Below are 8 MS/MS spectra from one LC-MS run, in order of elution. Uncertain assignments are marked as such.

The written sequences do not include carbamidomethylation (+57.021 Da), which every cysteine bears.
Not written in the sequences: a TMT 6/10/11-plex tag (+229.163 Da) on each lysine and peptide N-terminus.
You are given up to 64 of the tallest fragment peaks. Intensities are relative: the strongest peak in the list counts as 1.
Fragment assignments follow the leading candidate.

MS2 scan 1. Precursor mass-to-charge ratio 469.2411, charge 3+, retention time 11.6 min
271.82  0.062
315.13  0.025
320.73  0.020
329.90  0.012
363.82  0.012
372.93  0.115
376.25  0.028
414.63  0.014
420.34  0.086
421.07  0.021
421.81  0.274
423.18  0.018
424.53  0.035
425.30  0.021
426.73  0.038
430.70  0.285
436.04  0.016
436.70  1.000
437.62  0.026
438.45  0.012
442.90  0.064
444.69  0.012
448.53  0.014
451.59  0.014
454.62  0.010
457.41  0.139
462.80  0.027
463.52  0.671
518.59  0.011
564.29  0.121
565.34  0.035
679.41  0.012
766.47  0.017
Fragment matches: b3-H3PO4++ 271.82, b4-H3PO4++ 315.13, b3++ 320.73, b5-H3PO4++ 372.93, y1 376.25, b5++ 421.81, precursor-H3PO4+++ 436.70, y3 564.29, y3 isotope 565.34
Suggested sequence: RS[+79.9663]SSDTSK, 50% or RSS[+79.9663]SDTSK, 45%

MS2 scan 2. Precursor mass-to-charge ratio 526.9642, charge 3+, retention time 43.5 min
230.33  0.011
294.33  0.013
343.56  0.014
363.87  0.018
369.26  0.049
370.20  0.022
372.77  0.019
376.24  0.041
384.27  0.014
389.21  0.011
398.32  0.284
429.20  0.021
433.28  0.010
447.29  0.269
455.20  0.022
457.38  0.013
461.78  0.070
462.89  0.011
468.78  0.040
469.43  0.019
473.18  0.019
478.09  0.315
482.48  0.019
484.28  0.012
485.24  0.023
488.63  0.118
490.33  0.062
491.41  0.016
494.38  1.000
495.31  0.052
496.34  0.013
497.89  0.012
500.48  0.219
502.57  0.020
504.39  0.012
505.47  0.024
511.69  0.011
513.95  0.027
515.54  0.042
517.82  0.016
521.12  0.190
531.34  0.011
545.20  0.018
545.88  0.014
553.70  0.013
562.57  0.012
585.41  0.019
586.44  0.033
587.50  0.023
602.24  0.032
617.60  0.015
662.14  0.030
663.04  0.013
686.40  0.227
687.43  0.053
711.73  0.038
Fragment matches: y1 376.24, b6-H3PO4++ 398.32, b6++ 447.29, b3-H2O 455.20, y2 490.33, y2 isotope 491.41, precursor-H3PO4+++ 494.38, precursor-H2O+++ 521.12, b9++ 602.24, y4 686.40, y4 isotope 687.43
Suggested sequence: VGSPRS[+79.9663]PVNK, 70% or VGS[+79.9663]PRSPVNK, 25%

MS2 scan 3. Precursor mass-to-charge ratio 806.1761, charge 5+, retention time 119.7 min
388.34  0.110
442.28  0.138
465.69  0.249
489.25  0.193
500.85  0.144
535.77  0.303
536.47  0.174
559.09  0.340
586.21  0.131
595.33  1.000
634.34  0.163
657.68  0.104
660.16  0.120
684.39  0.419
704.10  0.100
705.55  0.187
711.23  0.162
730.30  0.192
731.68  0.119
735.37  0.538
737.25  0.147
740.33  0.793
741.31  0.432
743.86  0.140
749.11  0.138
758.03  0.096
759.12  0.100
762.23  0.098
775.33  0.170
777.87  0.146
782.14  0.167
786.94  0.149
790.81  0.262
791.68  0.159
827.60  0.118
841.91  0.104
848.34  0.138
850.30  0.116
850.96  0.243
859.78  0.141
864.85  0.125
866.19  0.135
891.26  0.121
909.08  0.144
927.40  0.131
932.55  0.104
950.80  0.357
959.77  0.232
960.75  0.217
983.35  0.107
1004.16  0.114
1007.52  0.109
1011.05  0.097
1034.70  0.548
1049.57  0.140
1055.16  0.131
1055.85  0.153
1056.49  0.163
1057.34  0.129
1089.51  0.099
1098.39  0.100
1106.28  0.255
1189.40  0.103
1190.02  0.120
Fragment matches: b2 388.34, b3 489.25, y5 559.09, b4 586.21, b11++ 595.33, y13++ 684.39, y6 740.33, y6 isotope 741.31, precursor-H3PO4^5 786.94, y9 983.35, b21-H2O++ 1034.70, y10 1098.39
Suggested sequence: SATPATDGSATPATDGSVTPATDGSITPATDGSVT[+79.9663]PATDR, 60% or SATPATDGSATPATDGSVTPATDGSITPATDGS[+79.9663]VTPATDR, 25%

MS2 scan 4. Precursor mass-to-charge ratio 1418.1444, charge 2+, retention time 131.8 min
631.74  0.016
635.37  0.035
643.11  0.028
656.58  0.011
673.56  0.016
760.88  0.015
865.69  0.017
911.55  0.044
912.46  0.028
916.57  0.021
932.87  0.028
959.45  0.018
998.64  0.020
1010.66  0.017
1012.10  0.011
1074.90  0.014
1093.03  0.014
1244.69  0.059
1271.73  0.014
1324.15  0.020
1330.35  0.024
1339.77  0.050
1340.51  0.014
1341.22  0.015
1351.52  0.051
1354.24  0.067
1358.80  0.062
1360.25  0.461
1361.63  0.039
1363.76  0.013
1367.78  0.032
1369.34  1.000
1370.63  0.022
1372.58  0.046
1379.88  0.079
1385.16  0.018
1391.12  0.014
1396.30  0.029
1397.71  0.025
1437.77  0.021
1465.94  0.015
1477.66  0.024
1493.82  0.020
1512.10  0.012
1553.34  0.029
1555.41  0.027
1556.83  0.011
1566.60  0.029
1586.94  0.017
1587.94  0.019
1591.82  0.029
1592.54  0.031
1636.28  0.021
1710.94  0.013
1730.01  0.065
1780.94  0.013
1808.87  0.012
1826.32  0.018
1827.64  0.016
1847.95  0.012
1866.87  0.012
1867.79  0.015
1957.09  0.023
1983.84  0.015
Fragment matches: y5 635.37, y7 911.55, y7 isotope 912.46, b7-H3PO4 916.57, y10 1244.69, y11 1358.80, precursor-H3PO4++ 1369.34, b12-H3PO4 1379.88, b12 1477.66, b13-H3PO4 1493.82, b13 1591.82
Suggested sequence: NVTES[+79.9663]SSFSGGDNPHVLYSPEFR, 25% or NVTESS[+79.9663]SFSGGDNPHVLYSPEFR, 25% or NVTESSS[+79.9663]FSGGDNPHVLYSPEFR, 20% or NVTESSSFS[+79.9663]GGDNPHVLYSPEFR, 15%

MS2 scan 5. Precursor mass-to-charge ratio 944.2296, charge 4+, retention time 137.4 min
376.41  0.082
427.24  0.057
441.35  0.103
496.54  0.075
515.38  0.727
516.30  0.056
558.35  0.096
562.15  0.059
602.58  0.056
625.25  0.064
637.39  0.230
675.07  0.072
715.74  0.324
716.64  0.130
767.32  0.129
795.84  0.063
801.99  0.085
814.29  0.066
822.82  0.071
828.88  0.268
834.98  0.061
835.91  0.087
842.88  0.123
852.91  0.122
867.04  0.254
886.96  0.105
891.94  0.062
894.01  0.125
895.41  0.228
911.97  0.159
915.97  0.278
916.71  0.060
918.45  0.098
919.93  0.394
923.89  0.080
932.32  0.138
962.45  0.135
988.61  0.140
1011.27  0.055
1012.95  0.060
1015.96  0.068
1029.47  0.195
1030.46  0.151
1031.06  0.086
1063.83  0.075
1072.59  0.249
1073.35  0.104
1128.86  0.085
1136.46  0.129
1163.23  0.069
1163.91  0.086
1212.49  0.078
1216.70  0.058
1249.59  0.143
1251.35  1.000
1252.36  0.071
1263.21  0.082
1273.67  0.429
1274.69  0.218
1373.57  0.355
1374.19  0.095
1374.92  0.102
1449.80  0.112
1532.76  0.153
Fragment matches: y1 376.41, b2-H2O 441.35, y8++ 515.38, y3 562.15, b9++ 625.25, y10++ 637.39, b4 675.07, y16+++ 715.74, y13++ 915.97, precursor-H3PO4++++ 919.93, b15-H3PO4++ 923.89, y7 932.32, b16-H2O++ 1012.95, y8 1029.47, y8 isotope 1030.46, b17++ or y16++ 1072.59, y17++ 1163.23, b9 1249.59, b18++ 1251.35, y19++ 1263.21, y10 1273.67, y10 isotope 1274.69, b20++ 1373.57, b11 1449.80, b12-H3PO4 1532.76
Suggested sequence: TQSESETQESLT[+79.9663]PSEVTKPFPPSDASVK, 75% or TQSESETQES[+79.9663]LTPSEVTKPFPPSDASVK, 5% or TQSESETQESLTPS[+79.9663]EVTKPFPPSDASVK, 5%

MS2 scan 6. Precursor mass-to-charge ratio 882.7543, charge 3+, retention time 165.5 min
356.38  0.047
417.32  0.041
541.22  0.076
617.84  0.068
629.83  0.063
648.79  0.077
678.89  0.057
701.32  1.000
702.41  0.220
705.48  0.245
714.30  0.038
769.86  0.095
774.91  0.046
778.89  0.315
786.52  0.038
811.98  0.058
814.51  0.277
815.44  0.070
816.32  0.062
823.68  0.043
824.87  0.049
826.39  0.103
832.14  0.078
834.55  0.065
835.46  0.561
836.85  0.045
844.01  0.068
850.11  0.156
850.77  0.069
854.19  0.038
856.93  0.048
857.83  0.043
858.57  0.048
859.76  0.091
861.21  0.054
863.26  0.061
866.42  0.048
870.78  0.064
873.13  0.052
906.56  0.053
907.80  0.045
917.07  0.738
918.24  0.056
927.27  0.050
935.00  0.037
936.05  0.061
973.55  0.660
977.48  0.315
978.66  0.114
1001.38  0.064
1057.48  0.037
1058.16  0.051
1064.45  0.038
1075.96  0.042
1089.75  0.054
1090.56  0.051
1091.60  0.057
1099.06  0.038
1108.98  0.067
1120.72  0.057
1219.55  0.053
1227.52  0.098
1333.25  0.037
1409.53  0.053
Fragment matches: b3-H3PO4 541.22, y6 701.32, y6 isotope 702.41, b11-H2O++ 705.48, b11++ 714.30, b12-H2O++ 769.86, y13++ 774.91, b12++ 778.89, b13-H3PO4++ 786.52, y7 814.51, y7 isotope 815.44, b13-H2O++ 826.39, b13++ 835.46, precursor-H3PO4+++ 850.11, y15++ 854.19, b14++ 917.07, b15++ 973.55, y8 977.48, y8 isotope 978.66, y10 1219.55, b9 1227.52
Suggested sequence: QNS[+79.9663]ATESAESIEIYIPEAQTR, 40% or QNSAT[+79.9663]ESAESIEIYIPEAQTR, 25% or QNSATES[+79.9663]AESIEIYIPEAQTR, 20% or QNSATESAES[+79.9663]IEIYIPEAQTR, 10%

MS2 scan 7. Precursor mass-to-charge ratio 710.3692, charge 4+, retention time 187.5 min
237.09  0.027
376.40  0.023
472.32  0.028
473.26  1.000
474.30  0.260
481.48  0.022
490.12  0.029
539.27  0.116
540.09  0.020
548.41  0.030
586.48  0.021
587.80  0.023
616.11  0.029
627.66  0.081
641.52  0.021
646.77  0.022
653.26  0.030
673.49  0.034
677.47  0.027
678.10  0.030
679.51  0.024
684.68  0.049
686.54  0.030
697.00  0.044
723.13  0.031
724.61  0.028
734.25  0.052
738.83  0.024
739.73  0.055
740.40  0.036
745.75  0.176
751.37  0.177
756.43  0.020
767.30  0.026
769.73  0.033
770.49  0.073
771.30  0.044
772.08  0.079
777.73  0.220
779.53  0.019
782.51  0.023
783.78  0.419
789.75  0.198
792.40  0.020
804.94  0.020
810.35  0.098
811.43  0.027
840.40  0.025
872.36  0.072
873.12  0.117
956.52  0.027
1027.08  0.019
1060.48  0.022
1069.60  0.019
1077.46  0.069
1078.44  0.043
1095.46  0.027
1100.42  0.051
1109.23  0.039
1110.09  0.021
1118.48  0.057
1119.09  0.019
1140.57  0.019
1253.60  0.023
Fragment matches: y1 376.40, y2 473.26, y2 isotope 474.30, y3 586.48, b11++ 653.26, b12++ 697.00, b6-H2O 792.40, b14++ 804.94, b6 810.35, b6 isotope 811.43, b9-H2O 1077.46, b9-H2O isotope 1078.44, b9 1095.46
Suggested sequence: SAPS[+79.9663]SAPSTPLSTDAPEFLSIPK, 45% or S[+79.9663]APSSAPSTPLSTDAPEFLSIPK, 25% or SAPSS[+79.9663]APSTPLSTDAPEFLSIPK, 20%

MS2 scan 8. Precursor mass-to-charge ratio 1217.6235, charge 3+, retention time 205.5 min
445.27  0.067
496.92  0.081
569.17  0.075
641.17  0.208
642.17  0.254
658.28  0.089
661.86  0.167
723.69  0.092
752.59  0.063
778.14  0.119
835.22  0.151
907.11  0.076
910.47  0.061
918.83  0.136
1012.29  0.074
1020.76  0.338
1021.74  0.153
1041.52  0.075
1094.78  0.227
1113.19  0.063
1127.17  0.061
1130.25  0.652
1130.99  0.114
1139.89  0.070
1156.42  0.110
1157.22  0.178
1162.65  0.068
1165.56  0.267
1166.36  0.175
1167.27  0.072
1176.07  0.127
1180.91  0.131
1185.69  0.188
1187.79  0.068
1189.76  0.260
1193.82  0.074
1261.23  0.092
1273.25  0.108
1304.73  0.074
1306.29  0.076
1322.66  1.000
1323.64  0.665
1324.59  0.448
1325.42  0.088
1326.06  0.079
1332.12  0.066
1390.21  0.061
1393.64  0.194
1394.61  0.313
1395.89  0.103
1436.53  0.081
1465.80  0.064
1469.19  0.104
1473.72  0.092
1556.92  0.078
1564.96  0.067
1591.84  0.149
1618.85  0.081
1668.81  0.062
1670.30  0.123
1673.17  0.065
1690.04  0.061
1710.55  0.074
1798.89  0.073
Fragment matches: b3 445.27, b5 641.17, y11++ 661.86, b14++ 778.14, b19++ 1020.76, b22++ 1165.56, y22-H2O++ 1189.76, y11-H2O 1304.73, y11 1322.66, y11 isotope 1323.64, b26-H2O++ 1332.12, y12 1393.64, y17-H3PO4 1798.89
Suggested sequence: GASPVPESSLTADLLSVDAFAAPSPASTAS[+79.9663]PAK, 65% or GASPVPESSLTADLLSVDAFAAPS[+79.9663]PASTASPAK, 10% or GASPVPESSLTADLLSVDAFAAPSPAST[+79.9663]ASPAK, 5% or GASPVPESSLTADLLSVDAFAAPSPAS[+79.9663]TASPAK, 5%

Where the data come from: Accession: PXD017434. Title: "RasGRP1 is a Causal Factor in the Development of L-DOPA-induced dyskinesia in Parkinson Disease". Source species: Mus musculus. The study asks how striatal RasGRP1 contributes to L-DOPA-induced dyskinesia in a 6-hydroxydopamine lesioned mouse model of Parkinson disease. Striatum from wild type and RasGRP1 knockout mice treated with L-DOPA was analysed by TMT-labelled phosphoproteomics, with both genotypes multiplexed in each plex. Striatum lysed in RIPA, acetone precipitated, reduced/alkylated, trypsin digested, TMT labelled and pooled; phosphopeptides enriched with Fe-NTA; nanoLC on PepMap C18 (240 min gradient), Orbitrap Fusion SPS-MS3. The sample was digested using trypsin. Which instrument and fragmentation? Orbitrap Fusion and CID. Fragment tolerance: 0.5 m/z.